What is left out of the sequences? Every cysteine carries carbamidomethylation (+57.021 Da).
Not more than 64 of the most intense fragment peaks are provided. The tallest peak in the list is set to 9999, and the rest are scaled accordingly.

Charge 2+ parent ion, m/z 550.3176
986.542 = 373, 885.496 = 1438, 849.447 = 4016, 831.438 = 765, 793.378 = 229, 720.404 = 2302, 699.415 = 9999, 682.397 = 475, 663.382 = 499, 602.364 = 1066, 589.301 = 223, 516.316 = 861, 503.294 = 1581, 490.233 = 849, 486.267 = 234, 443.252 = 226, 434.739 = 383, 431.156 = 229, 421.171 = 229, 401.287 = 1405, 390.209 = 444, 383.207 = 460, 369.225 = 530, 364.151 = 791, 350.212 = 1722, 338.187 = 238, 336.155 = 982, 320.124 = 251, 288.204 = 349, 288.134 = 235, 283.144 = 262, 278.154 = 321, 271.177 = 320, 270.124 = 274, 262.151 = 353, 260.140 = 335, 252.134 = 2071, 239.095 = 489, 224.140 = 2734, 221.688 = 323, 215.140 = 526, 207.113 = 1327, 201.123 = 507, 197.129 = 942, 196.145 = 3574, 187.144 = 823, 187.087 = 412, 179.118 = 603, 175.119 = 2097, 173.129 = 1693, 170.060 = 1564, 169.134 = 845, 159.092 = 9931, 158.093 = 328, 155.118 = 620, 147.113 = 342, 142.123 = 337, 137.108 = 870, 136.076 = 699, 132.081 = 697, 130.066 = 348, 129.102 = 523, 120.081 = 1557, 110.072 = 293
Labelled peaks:
158.093  y1-NH3
159.092  W immonium
175.119  y1
187.144  a2
197.129  b2-H2O
215.140  b2
260.140  internal TW-CO
262.151  y2
270.124  internal TW-H2O
288.134  internal TW
350.212  y6++
383.207  b3-H2O
390.209  y3
434.739  y7-NH3++
443.252  y7++
486.267  y4-NH3
503.294  y4
602.364  y5
699.415  y6
885.496  y7
986.542  y8
Candidate: LTWPVLQSR
Assignment confidence: confident, 99%
Elemental formula: C51H82N14O13
Calculated monoisotopic mass: 1098.6186 Da
Source protein: Protein deacetylase HDAC6 (HDAC6, Q9UBN7)
Protein positions: 472-480
Protein's organism: Homo sapiens
Measured neutral mass: 1098.621 Da

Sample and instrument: The sample was taken from Homo sapiens. Conditions of this sample: material: liver tissue; method: LC-MS/MS, Q Exactive HF. Tandem mass spectra were obtained by HCD.